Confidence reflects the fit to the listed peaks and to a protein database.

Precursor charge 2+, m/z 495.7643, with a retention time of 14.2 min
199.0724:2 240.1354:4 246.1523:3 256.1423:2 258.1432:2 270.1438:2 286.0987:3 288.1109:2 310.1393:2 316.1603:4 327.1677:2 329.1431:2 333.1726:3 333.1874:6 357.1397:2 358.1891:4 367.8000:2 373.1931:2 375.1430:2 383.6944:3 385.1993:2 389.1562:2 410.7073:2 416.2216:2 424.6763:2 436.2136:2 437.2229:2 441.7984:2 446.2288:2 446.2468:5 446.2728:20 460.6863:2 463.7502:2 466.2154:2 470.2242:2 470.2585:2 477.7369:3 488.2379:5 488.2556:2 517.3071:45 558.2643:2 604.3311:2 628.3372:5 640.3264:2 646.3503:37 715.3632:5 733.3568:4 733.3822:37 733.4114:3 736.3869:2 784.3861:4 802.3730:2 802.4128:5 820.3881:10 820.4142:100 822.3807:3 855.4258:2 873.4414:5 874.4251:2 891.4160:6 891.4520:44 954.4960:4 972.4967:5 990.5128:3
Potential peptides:
* VASSEALSAR | 99%
Modifications: none; Monoisotopic mass: 989.5142 Da; Explained intensity: 73%; Bonds covered: 8 of 9; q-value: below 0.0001; Protein match: Acetylornithine deacetylase (CCNA_03746, A0A0H3CFT4); Observed mass: 989.514 Da; Order not fixed by the main ion series: A9-R10
Fragment ions: 240.1354 [b3-H2O] | 246.1523 [y2] | 258.1432 [b3] | 316.1603 [y3-NH3] | 327.1677 [b4-H2O] | 333.1874 [y3] | 358.1891 [y7-H2O^2] | 410.7073 [y8^2] | 437.2229 [y9-H2O^2] | 446.2288 [y9^2] | 446.2728 [y4] | 517.3071 [y5] | 628.3372 [y6-H2O] | 640.3264 [b7-H2O] | 646.3503 [y6] | 733.3822 [y7] | 820.4142 [y8] | 873.4414 [y9-H2O] | 874.4251 [y9-NH3] | 891.4520 [y9] | 990.5128 [parent]

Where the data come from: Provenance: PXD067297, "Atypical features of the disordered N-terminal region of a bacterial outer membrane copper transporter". Source species: Caulobacter vibrioides NA1000. Conditions of this sample: strain: NA1000; medium: PYE. Proteins were cut into peptides with trypsin. The instrument in this experiment was timsTOF Pro.